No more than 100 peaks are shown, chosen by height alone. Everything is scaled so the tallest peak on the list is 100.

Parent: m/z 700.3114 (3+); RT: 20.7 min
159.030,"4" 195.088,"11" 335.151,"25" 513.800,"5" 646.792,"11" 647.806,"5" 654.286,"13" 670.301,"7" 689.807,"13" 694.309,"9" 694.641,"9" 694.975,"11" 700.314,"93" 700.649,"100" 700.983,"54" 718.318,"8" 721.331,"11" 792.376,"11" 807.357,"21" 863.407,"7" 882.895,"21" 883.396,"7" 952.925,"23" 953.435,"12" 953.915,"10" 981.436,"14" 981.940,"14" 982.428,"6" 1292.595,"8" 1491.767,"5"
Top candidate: HGPTYGGHPTC[Carbamidomethyl]AAAGLTN[Deamidated]C[Carbamidomethyl]R (highly likely)
Molecular formula: C86H131N29O29S2; Share of listed intensity explained: 94%; Cleavages seen: 9 of 19; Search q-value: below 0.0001; Protein match: L-lysine--8-amino-7-oxononanoate transaminase (bioK2, A0A0D8FS89); Position in protein: 288-307; Organism: Ferrimicrobium acidiphilum; Precursor neutral mass: 2097.912 Da; Residues the ladder does not order: P3-G7, P9-A12, L16-N18, C19-R20
Matched peaks: b2 at 195.088, y2 at 335.151, y12^2 at 646.792, b13^2 at 654.286, b7 at 670.301, b14^2 at 689.807, parent-H2O^3 at 694.309, parent-H2O^3 13C at 694.641, parent-H2O^3 13C2 at 694.975, parent^3 at 700.314, parent^3 13C at 700.649, parent^3 13C2 at 700.983, b15^2 at 718.318, y6 at 721.331, y7 at 792.376, b8 at 807.357, y8 at 863.407, b18^2 at 882.895, b18^2 13C at 883.396, y18^2 at 952.925, y18^2 13C at 953.435, b19-H2O^2 at 953.915, y19^2 at 981.436, y19^2 13C at 981.940

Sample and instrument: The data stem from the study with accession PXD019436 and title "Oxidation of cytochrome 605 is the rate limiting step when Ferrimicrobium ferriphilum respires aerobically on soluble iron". Origin (species): Ferrimicrobium acidiphilum DSM 19497. Sample conditions: strain: DSM 19497; material: cells. Proteolysis was carried out with trypsin. Spectra were recorded on Orbitrap Fusion using HCD fragmentation.